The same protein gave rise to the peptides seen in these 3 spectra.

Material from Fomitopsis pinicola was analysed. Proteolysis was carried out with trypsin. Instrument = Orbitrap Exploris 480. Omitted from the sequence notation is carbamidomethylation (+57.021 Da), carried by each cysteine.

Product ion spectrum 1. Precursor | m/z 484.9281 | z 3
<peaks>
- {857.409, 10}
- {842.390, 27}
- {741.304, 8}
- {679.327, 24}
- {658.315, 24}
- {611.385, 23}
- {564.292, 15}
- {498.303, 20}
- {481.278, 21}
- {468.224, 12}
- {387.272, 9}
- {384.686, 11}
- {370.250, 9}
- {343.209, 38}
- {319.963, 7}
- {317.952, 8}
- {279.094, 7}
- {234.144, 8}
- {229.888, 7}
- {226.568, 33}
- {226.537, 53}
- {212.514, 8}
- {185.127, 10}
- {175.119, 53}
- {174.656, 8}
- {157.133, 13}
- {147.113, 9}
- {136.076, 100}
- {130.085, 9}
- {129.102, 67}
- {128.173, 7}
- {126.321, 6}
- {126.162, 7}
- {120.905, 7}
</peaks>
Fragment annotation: 129.102 y1-H2O | 130.085 y1-NH3 | 136.076 imm. Y | 147.113 y1 | 234.144 y2 | 370.250 b3 | 481.278 b4-NH3 | 498.303 b4 | 564.292 y5 | 611.385 b5 | 679.327 y6 | 842.390 y7
First choice: KLQQIYDSDKSK (confident, 99%)

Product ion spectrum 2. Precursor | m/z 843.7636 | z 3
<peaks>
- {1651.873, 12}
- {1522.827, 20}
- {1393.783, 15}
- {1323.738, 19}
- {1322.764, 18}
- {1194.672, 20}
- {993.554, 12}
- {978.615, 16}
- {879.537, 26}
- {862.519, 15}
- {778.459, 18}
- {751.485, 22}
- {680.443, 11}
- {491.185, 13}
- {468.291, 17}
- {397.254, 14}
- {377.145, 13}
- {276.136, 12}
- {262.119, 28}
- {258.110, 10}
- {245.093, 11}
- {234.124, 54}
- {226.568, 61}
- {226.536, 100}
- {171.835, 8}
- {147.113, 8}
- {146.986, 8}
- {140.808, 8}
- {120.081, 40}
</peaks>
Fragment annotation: 120.081 imm. F | 147.113 y1 | 234.124 a2 | 245.093 b2-NH3 | 258.110 int(QE) | 262.119 b2 | 276.136 int(FQ) | 377.145 int(FND) | 397.254 y3 | 468.291 y4 | 491.185 b4 | 680.443 y6 | 751.485 y7 | 862.519 y8-NH3 | 879.537 y8 | 978.615 y9 | 1194.672 y11 | 1322.764 y13 | 1393.783 y14 | 1522.827 y15
First choice: NFNDFQIQEAGASEVQAVLAHIK (confident, 99%)

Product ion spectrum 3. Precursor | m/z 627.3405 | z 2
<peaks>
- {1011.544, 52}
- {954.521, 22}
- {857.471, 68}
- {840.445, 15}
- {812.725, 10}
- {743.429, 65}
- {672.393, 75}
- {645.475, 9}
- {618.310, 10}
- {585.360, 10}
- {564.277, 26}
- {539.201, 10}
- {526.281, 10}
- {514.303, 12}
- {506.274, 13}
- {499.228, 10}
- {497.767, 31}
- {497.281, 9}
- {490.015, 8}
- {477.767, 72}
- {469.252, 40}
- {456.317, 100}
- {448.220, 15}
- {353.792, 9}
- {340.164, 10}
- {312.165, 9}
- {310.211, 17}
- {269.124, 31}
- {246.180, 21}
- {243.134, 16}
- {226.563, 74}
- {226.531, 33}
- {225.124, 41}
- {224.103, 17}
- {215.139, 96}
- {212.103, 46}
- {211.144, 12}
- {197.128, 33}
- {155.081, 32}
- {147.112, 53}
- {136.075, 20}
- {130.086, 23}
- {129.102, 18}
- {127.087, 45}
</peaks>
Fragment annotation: 127.087 int(GP-CO) | 129.102 y1-H2O | 130.086 y1-NH3 | 147.112 y1 | 155.081 int(GP) | 211.144 int(PL) | 212.103 int(PN) | 215.139 a2 | 225.124 b2-H2O | 243.134 b2 | 246.180 y2 | 269.124 int(GPN) | 310.211 int(PLV) | 340.164 int(GPNA) | 456.317 y4 | 469.252 y9-NH3++ | 477.767 y9++ | 497.767 y10-NH3++ | 506.274 y10++ | 564.277 b6-H2O | 585.360 y5 | 672.393 y6 | 743.429 y7 | 840.445 y8-NH3 | 857.471 y8 | 954.521 y9 | 1011.544 y10
First choice: ELGPNASEPLVK (confident, 99%)

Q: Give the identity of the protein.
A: Glucose-6-phosphate isomerase (FOMPIDRAFT_1033695, S8F3E9, Fomitopsis schrenkii).

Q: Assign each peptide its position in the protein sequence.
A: KLQQIYDSDKSK (14-25), NFNDFQIQEAGASEVQAVLAHIK (110-132), ELGPNASEPLVK (450-461).

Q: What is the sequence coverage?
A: Of the 552 residues in the protein, the peptides cover 47, or 9%.